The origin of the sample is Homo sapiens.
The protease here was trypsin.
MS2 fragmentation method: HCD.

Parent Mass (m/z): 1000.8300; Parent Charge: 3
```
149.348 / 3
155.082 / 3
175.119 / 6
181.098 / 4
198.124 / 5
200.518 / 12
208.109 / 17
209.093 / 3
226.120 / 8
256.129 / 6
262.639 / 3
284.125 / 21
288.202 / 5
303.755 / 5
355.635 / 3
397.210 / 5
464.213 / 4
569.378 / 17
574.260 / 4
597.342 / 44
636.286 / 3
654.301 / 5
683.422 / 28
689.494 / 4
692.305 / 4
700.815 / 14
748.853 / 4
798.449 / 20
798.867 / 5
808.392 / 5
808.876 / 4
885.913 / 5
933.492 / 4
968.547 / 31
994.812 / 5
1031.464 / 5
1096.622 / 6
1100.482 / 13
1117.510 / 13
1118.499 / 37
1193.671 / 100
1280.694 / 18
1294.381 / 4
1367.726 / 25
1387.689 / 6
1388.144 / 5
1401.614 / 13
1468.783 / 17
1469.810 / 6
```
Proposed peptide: QPPGTQQSHSSPGEITSSPQGLDNPALLR as its M+1 isotope (85%)
Modified residues: none
Calculated monoisotopic mass: 2998.4744 Da
Bond coverage: 12 of 28
Protein: Protein DDI1 homolog 2 (DDI2, Q5TDH0)
Species: Homo sapiens
Order not fixed by the main ion series: Q1-P2, P3-I15, G21-L22, P25-L27
What each peak is:
m/z 155.08: int PG
m/z 175.12: y1
m/z 198.12: a2
m/z 208.11: b2-H2O
m/z 209.09: b2-NH3
m/z 226.12: b2
m/z 256.13: int PGT
m/z 284.13: int PGE
m/z 288.20: y2
m/z 397.21: int PGEI
m/z 464.21: b5-NH3
m/z 569.38: y5
m/z 597.34: y11++
m/z 636.29: b13-H2O++
m/z 683.42: y6
m/z 700.82: b14-H2O++
m/z 798.45: y7
m/z 968.55: y9
m/z 994.81: parent-NH3+++
m/z 1031.46: b10-NH3
m/z 1096.62: y10
m/z 1117.51: b11-H2O
m/z 1118.50: b11-NH3
m/z 1193.67: y11
m/z 1280.69: y12
m/z 1367.73: y13
m/z 1387.69: y27++
m/z 1401.61: b14-NH3
m/z 1468.78: y14